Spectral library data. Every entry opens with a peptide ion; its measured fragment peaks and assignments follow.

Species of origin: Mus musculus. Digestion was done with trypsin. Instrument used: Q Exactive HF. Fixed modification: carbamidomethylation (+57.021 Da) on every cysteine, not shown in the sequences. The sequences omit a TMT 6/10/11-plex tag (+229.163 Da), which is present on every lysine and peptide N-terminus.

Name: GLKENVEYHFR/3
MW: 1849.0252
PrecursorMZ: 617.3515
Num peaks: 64
110.0718 57 imm H
120.0812 11 imm F
136.0760 14 imm Y
158.0926 7 y1-NH3
173.1501 7
175.1192 30 y1
175.1567 6
176.1602 6
183.1130 5
186.1530 5
188.1599 11
229.1190 5
230.1704 100 intact tag
240.1344 6
257.1404 6
273.2133 11
285.1353 6
286.1403 6
287.1918 10 b1
301.1295 9
301.2081 10
305.1618 5 y2-NH3
322.1877 8 y2
343.2544 6
372.2804 6 a2
376.2764 33
400.2755 10 b2
430.2862 7
442.2202 7 y3-NH3
443.7918 7 b4++
444.2668 6
463.3083 20
489.2886 7
489.3601 14
500.8137 22 b5++
512.3046 6
517.2808 13
536.3507 13
550.3478 10 b6++
600.8718 11
602.4462 16
614.8696 35 b7++
622.3105 13 y4
632.3097 51
682.4030 6
696.3979 11 b8++
717.4679 6
745.3946 16
751.3544 5 y5
753.4121 10
772.4415 10
846.5113 5
846.9566 8
847.4547 10
858.4786 10
933.5513 7
964.4571 5 y7
1075.6204 9
1076.6224 18
1077.6244 18
1535.7776 5
1537.7864 6
1539.8068 7
1541.8014 6
Confidence: 99%

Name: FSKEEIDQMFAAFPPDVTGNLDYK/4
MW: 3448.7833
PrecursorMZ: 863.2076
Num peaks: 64
101.0714 12 imm Q
110.0719 13
120.0812 70 imm F
136.0760 20 imm Y
141.1024 26
169.0974 42
175.1192 23
183.1494 11
185.0924 7
201.1237 11
211.1449 8
213.0872 14
226.1189 11
228.1345 11
230.1704 100 intact tag
240.1345 27
242.1495 8
254.1499 9
284.1246 27
309.1559 18
310.1402 23 internal PPD
327.1670 14
343.2544 13
351.2031 9
355.1977 12
376.2761 81 y1
381.2135 11
383.1927 27
385.1731 9
440.2519 8
472.2972 8
473.3287 21
484.2390 10
489.3618 10
490.3206 10
496.2768 9
539.3428 34 y2
540.3031 9
540.8123 8
642.3828 42
654.3667 68 y3
688.3734 17
704.3967 8
718.3970 56 b8++
724.3830 8 y11++
729.9306 16
743.4318 22
767.4527 10 y4
783.9174 39 b9++
784.4174 43 b9++ 13C
801.4573 13
842.5015 18
844.4755 8
857.4503 25 b10++
892.9695 22 b11++
928.4827 13 b12++
929.5090 13
938.5196 9 y6
950.5464 8
967.5583 16
1000.5533 17
1042.6200 9
1113.6462 11
1281.7480 14
Confidence: 99%